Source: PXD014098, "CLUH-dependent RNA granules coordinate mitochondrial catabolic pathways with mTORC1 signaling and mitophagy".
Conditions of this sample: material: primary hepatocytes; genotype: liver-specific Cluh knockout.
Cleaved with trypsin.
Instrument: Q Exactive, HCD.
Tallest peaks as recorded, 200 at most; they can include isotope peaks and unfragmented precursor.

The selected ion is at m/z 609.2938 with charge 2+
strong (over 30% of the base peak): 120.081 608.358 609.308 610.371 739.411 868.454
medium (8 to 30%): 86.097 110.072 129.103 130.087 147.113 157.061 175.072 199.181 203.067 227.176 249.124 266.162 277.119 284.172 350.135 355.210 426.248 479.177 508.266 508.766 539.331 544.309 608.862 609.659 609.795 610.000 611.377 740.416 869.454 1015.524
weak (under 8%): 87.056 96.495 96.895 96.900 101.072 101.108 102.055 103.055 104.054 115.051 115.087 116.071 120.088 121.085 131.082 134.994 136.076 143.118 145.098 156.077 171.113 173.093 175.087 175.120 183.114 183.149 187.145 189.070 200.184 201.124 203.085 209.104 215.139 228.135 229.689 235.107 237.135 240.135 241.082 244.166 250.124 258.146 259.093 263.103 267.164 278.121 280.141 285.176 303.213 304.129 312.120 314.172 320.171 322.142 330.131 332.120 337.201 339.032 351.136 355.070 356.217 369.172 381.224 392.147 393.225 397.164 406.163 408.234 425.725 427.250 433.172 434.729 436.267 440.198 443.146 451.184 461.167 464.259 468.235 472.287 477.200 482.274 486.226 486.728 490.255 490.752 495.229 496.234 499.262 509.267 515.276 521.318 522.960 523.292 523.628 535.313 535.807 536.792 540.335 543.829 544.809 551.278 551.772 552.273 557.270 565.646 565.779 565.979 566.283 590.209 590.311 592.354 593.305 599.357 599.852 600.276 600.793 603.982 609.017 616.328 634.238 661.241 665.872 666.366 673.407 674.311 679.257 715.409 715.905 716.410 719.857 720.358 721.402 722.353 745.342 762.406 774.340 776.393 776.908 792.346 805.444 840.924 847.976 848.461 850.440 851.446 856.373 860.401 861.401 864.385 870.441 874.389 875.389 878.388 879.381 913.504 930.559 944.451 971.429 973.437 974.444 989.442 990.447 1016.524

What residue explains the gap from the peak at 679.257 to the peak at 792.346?
Gap of 113.089 observed, consistent with residue mass 113.084 for leucine or isoleucine (L/I).

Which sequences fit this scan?
SN(deam)FEEALAAHK (confidence 99%)

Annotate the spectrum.
y1 (147.113); y2 (284.172); y3 (355.210); y4 (426.248); y5 (539.331); y7 (739.411); y8 (868.454); y8^2+ (434.729); y9 (1015.524); y9^2+ (508.266); y10^2+ (565.779); b2 (203.067); b3 (350.135); b4 (479.177); b6 (679.257); b7 (792.346); y1-H2O (129.103); y1-NH3 (130.087); y2-H2O (266.162); y3-H2O (337.201); y4-H2O (408.234); y7-H2O (721.402); y8-H2O (850.440); y8-H2O^2+ (425.725); y9-H2O^2+ (499.262); y10-NH3^2+ (557.270); b4-H2O (461.167); b5-H2O (590.209); a2 (175.072); a3 (322.142); a4 (451.184); int. AH (209.104); int. N(deam)F-CO (235.107); int. EE-H2O (241.082); int. FE-CO (249.124); int. EE (259.093); int. N(deam)F (263.103); int. FE (277.119); int. AAH (280.141); int. EEA-H2O (312.120); int. EAL (314.172); int. EEA (330.131); int. N(deam)FE (392.147); int. LAAH (393.225); int. FEE (406.163); int. FEEA (477.200); Imm-L/I (86.097); Imm-K (101.108); Imm-E (102.055); Imm-H (110.072); Imm-F (120.081); Imm-F M+1 (121.085); int. FE-CO M+1 (250.124); y2-H2O M+1 (267.164); int. FE M+1 (278.121); y2 M+1 (285.176); b3 M+1 (351.136); y4 M+1 (427.250); y9^2+ M+1 (508.766); y9^2+ M+2 (509.267); y5 M+1 (540.335); y10^2+ M+1 (566.283); y7 M+1 (740.416); y8-H2O M+1 (851.446); y8 M+1 (869.454); y9 M+1 (1016.524)